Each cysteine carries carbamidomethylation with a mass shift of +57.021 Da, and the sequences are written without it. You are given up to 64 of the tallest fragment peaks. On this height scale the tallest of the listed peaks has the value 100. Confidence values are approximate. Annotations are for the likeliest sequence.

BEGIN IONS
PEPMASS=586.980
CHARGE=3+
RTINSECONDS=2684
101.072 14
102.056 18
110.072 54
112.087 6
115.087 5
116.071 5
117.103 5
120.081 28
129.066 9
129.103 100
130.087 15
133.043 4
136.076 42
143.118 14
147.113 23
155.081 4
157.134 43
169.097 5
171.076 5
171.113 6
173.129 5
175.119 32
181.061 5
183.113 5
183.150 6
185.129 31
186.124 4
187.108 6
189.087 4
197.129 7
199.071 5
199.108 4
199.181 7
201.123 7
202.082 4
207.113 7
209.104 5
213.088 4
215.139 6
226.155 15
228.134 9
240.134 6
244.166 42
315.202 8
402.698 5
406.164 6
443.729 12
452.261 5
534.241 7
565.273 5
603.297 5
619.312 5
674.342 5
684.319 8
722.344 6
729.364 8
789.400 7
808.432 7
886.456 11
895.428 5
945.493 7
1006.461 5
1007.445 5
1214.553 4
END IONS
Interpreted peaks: {"Imm-Q": 101.072, "Imm-H": 110.072, "y1-H2O": 129.103, "y1-NH3": 130.087, "y1": 147.113, "a2": 157.134, "b2": 185.129, "y2-H2O": 226.155, "y2": 244.166, "y3": 315.202, "y4": 452.261, "y13-NH3^2": 729.364, "y7": 808.432, "y8": 945.493}
Top candidate: LAVQNSSLHDIQHAPK picked at isotope +1
Match probability: 60%
Close rivals: LAVQN[Deamidated]SSLHDIQHAPK (prob. 25%); another sequence or form (prob. 15%)
From protein: TATA-binding protein-associated factor 172 (BTAF1, O14981) | Protein's organism: Homo sapiens

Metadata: The biological source of the sample is Homo sapiens. The proteins underwent trypsin digestion. Precursor fragmentation: HCD.